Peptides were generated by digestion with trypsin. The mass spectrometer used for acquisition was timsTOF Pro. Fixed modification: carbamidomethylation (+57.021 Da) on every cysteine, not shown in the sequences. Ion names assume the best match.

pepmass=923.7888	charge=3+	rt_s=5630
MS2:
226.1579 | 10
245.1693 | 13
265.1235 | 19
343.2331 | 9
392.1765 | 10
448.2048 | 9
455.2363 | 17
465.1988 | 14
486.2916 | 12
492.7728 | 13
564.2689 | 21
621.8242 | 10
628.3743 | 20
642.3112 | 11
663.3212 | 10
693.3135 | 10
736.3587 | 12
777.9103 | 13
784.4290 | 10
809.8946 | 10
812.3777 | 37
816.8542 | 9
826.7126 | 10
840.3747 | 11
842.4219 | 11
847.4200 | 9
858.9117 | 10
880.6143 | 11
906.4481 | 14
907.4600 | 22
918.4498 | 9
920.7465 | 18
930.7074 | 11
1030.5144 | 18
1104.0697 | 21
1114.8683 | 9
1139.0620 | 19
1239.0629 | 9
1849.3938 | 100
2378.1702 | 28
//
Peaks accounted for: 343.2331 y3; 628.3743 y6; 906.4481 y8; 1139.0620 y20++; 2378.1702 y21; 392.1765 b3; 564.2689 b5; 840.3747 b7; 693.3135 b6-H2O; 812.3777 a7; 465.1988 EYTA internal
Best candidate: VEYTAFEDGM[+15.9949]HLLEVLYDDVAVPK, very likely, 90%
PTMs: oxidation on M10 | Theoretical neutral mass: 2768.3255 Da | Share of listed intensity explained: 30% | Bonds covered: 7 of 23 | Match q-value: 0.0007 | Observed mass: 2768.345 Da